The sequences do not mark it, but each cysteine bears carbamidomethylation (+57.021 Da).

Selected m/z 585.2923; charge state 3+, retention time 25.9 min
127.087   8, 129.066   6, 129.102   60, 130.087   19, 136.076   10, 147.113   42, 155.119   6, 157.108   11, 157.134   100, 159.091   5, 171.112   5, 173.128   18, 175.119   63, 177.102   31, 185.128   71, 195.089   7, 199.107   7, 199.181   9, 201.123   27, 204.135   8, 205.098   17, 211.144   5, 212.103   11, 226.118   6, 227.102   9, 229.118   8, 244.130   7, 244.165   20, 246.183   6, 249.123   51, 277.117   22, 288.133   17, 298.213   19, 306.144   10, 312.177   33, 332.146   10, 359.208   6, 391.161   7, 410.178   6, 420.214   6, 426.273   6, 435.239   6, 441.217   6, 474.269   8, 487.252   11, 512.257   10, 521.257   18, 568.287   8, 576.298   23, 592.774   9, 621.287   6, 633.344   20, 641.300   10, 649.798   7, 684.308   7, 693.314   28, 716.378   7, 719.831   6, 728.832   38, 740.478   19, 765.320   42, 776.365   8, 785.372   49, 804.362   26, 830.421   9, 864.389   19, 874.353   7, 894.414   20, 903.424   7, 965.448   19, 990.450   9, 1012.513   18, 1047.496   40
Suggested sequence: ALLASGGHGSVYEAEHR (confidence 99%)
Modifications: none | Elemental formula: C75H116N24O25 | Precursor error: +0.4 ppm | Share of listed intensity explained: 44% | Residues the ladder does not order: A1-L2, G9-S10
Explained peaks: 175.119 is y1, 312.177 is y2, 441.217 is y3, 512.257 is y4, 641.300 is y5, 804.362 is y6, 903.424 is y7, 1047.496 is y9, 592.774 is y10^2, 621.287 is y11^2, 649.798 is y12^2, 693.314 is y13^2, 728.832 is y14^2, 785.372 is y15^2, 185.128 is b2, 298.213 is b3, 157.108 is y1-H2O, 684.308 is y13-H2O^2, 719.831 is y14-H2O^2, 776.365 is y15-H2O^2, 157.134 is a2, 195.089 is internal GH, 226.118 is internal GSV-H2O, 244.130 is internal GSV, 136.076 is immonium Y

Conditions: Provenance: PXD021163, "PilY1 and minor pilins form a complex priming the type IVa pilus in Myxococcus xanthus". Biological source: Myxococcus xanthus DK 1622. Digestion was done with trypsin. Instrument used: Q Exactive.